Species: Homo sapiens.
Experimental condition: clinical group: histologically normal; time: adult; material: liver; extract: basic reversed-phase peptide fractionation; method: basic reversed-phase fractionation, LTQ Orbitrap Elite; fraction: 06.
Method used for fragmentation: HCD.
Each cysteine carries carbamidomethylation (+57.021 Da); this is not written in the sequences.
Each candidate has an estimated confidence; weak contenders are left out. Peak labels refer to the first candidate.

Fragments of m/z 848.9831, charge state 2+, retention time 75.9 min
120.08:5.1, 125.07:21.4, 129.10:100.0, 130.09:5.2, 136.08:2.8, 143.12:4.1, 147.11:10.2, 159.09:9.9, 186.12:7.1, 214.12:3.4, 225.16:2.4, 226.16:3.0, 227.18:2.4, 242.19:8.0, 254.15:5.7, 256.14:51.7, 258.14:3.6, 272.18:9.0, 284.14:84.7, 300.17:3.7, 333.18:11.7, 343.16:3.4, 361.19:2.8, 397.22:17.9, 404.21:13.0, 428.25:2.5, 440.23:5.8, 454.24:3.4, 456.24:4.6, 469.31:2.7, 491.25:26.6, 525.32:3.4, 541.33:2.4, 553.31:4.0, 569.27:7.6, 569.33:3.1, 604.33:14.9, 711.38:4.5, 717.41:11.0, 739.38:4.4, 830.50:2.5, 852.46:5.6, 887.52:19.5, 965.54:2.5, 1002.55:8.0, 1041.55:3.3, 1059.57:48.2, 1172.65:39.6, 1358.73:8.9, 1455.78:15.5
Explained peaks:
  129.10 y1-H2O
  284.14 internal-PW
  256.14 internal-PW-CO
  1059.57 y11
  1172.65 y12
  491.25 y5
  887.52 y9
  397.22 internal-PWL
  1455.78 y14
  604.33 y6
  404.21 y4
  333.18 y3
  717.41 y7
  147.11 y1
  159.09 W immonium
  272.18 internal-WL-CO
  1358.73 y13
  242.19 b2
  1002.55 y10
  569.27 internal-PWLGD
  130.09 y1-NH3
  300.17 internal-WL
  258.14 y2-H2O
  343.16 internal-LGDG
  454.24 internal-PWLG
  525.32 b4
  1041.55 y11-H2O
  226.16 internal-KP
  830.50 y8
  227.18 internal-LL
  225.16 b2-NH3
Best match: LKPWLGDGLLLSAGEK
Assignment confidence: confident
Competing matches: n/a
Elemental formula: C79H129N19O22
Protein match: Cytochrome P450 4F3 (CYP4F3, Q08477)
Protein's organism: Homo sapiens
Measured neutral mass: 1695.952 Da
Stretches of unproven order: L1-K2, G14-E15